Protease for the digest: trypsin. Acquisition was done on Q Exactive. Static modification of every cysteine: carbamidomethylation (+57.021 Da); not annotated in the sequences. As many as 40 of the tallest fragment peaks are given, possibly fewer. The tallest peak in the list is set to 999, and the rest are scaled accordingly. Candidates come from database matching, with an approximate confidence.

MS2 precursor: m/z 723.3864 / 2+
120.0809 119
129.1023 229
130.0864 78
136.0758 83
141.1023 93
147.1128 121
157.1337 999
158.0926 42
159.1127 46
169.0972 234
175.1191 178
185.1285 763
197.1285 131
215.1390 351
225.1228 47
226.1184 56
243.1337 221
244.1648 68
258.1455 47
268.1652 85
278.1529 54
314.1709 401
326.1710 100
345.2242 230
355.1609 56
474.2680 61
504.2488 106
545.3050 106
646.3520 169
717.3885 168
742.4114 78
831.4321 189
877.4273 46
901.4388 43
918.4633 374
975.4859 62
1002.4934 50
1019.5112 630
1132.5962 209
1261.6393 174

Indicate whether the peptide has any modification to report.
No modification to report.

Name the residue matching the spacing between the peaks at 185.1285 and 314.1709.
The separation is 129.0424, consistent with glutamate (E) at residue mass 129.0426.

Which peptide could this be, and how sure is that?
AIEITSNATAEGLR (firm)

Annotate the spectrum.
* 175.1191 = y1
* 345.2242 = y3
* 474.2680 = y4
* 545.3050 = y5
* 646.3520 = y6
* 717.3885 = y7
* 831.4321 = y8
* 918.4633 = y9
* 1019.5112 = y10
* 1132.5962 = y11
* 1261.6393 = y12
* 185.1285 = b2
* 314.1709 = b3
* 158.0926 = y1-NH3
* 901.4388 = y9-NH3
* 1002.4934 = y10-NH3
* 157.1337 = a2
* 197.1285 = IT-H2O internal
* 215.1390 = IT internal
* 225.1228 = IE-H2O internal
* 243.1337 = IE internal

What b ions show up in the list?
b2 and b3.